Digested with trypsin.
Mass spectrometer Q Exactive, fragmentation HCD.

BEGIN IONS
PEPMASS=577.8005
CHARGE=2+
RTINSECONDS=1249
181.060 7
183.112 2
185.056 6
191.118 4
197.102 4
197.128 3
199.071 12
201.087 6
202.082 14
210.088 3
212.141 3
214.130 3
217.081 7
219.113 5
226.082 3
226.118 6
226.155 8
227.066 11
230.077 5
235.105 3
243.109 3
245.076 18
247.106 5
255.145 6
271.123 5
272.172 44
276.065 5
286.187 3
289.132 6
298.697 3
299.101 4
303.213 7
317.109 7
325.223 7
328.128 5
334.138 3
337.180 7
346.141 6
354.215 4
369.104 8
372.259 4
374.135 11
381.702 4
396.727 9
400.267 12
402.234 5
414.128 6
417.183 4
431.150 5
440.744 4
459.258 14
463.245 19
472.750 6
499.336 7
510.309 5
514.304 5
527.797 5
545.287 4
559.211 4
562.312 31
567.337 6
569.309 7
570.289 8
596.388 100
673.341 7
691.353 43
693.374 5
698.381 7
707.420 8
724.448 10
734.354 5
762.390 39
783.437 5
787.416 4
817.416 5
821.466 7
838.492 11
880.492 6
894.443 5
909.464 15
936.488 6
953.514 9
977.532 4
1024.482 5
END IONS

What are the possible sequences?
1. SNDNQPVKPR, confident

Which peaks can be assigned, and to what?
b(2)-NH3 185.056 | b(2) 202.082 | y(2)-NH3 255.145 | y(2) 272.172 | y(5)++ 298.697 | b(3)-H2O 299.101 | b(3) 317.109 | int PVK 325.223 | y(6)-NH3++ 354.215 | y(3) 400.267 | b(4)-NH3 414.128 | b(4) 431.150 | y(4) 499.336 | b(5) 559.211 | y(5) 596.388 | y(6)-NH3 707.420 | y(6) 724.448 | y(7)-NH3 821.466 | y(7) 838.492 | y(8)-NH3 936.488 | y(8) 953.514

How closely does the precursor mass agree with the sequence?
The calculated value is m/z 577.7993, and the resulting error is +2.1 ppm.

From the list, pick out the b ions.
b2, b3, b4 and b5.

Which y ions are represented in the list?
y2, y3, y4, y5, y6, y7 and y8.